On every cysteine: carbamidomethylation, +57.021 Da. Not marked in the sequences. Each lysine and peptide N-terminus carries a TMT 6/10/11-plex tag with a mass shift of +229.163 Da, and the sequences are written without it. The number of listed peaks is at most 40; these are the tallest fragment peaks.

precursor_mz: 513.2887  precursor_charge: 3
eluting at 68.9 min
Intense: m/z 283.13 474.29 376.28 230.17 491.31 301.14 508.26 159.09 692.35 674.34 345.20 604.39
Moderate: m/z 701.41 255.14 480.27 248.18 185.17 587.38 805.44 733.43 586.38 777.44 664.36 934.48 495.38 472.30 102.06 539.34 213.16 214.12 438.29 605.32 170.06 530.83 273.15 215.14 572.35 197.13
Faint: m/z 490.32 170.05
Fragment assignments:
102.06,E immonium
230.17,whole tag
345.20,b1
376.28,y1
480.27,a2
491.31,y2
508.26,b2
586.38,y3-H2O
604.39,y3
605.32,b3
664.36,a4
674.34,b4-H2O
692.35,b4
733.43,y4
777.44,a5
805.44,b5
934.48,b6
ID: N(deam)YPSLELDK
Assignment confidence: near certain, 99%
Modifications: deamidation on N1; Calculated monoisotopic mass: 1536.8441 Da; Share of listed intensity explained: 49%; Backbone bonds with an ion: 8 of 8; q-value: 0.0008

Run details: Organisms in this study: Homo sapiens and Rattus norvegicus. Digestion of the proteins employed trypsin. Instrument: Orbitrap Fusion Lumos (fragmentation by HCD).